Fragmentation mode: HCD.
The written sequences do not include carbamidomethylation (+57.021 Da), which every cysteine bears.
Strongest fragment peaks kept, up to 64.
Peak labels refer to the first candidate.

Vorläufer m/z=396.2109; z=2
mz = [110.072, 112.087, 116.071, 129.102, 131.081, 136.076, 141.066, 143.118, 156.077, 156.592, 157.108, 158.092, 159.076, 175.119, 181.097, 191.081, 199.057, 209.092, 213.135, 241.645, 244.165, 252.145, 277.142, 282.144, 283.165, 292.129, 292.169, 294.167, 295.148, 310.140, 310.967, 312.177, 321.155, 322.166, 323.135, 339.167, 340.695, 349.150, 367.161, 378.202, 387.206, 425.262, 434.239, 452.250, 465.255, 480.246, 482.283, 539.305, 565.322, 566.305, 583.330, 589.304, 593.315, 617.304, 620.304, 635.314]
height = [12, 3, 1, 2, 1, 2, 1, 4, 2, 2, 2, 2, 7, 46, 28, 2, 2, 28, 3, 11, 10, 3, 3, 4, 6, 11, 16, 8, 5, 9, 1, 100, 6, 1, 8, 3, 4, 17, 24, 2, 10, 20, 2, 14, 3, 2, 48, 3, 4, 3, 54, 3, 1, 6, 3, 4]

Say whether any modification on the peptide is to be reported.
Yes. Modification entry: cyclisation to pyroglutamate on the N-terminus.

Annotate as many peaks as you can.
ion	m/z
immonium H	110.072
immonium R-NH3	112.087
internal TG-CO	131.081
internal TG-H2O	141.066
y1-H2O	157.108
y1-NH3	158.092
internal TG	159.076
y1	175.119
a2	181.097
b2-H2O	191.081
b2	209.092
y4++	241.645
a3	282.144
y5-H2O++	283.165
b3-H2O	292.129
y5++	292.169
y2-H2O	294.167
y2-NH3	295.148
b3	310.140
y2	312.177
a4	339.167
y6++	340.695
b4-H2O	349.150
b4	367.161
precursor-H2O++	387.206
y3	425.262
a5	452.250
y4-NH3	465.255
b5	480.246
y4	482.283
y5-H2O	565.322
y5-NH3	566.305
y5	583.330
b6	617.304

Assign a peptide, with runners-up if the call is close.
(-17.03)-QPTGIHR (high)